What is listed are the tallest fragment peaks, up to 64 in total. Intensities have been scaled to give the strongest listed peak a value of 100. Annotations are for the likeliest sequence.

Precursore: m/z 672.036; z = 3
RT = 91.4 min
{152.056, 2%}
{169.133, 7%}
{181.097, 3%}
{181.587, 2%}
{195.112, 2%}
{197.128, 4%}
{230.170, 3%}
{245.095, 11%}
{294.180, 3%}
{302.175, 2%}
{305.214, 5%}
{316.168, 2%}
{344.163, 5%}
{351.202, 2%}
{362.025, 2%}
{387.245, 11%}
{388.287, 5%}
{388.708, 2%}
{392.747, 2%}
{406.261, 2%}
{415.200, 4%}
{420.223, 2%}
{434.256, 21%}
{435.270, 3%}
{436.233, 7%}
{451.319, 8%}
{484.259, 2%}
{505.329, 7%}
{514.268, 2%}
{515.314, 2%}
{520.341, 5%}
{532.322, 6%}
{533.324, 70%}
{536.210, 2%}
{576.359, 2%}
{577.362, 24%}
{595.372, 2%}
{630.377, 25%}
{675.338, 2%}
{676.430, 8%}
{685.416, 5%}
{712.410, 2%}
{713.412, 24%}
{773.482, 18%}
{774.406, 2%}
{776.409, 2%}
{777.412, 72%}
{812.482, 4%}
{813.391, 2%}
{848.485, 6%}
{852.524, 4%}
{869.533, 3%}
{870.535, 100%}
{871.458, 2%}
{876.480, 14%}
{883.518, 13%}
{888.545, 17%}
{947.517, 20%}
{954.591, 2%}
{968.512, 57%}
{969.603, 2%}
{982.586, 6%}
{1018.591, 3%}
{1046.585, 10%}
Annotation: {"y1": 451.319, "y3": 675.338, "y4": 774.406, "y5": 871.458, "y5^2+": 436.233, "y6": 968.512, "b1": 434.256, "b2": 533.324, "b3": 630.377, "b4": 777.412, "b5": 876.480, "b6": 947.517, "b7": 1046.585, "y2-98": 520.341, "y3-98": 577.362, "y4-98": 676.430, "y5-98": 773.482, "y5-98^2+": 387.245, "y6-98": 870.535, "y7-98": 969.603, "b2-18": 515.314, "b4-64": 713.412, "b5-64": 812.482, "b6-64": 883.518, "b7-64": 982.586, "a1": 406.261, "a2": 505.329, "a5": 848.485, "a7": 1018.591, "int. VP-28": 169.133, "int. PP": 195.112, "int. VP": 197.128, "int. PM(+15.99)": 245.095, "int. VPP": 294.180, "int. VPM(+15.99)": 344.163, "int. PPVG": 351.202, "int. PM(+15.99)VA": 415.200, "int. PM(+15.99)VAV": 514.268, "cleaved tag": 305.214}
Match: (+304.21)-EVPM(+15.99)VAVPPVGS(+79.97)K(+304.21)
Confidence: 99%
Elemental formula: C75[13C]14H151N16[15N]4O27PS
Backbone bonds with an ion: 11 of 12

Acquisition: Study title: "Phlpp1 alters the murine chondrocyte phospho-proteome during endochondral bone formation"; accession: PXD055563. The sample was obtained from Mus musculus. Recorded for this sample: material: chondrocytes; extract: phosphopeptide enriched (Fe-NTA); fraction: 01. The digestion used trypsin. Recorded on Orbitrap Fusion Lumos.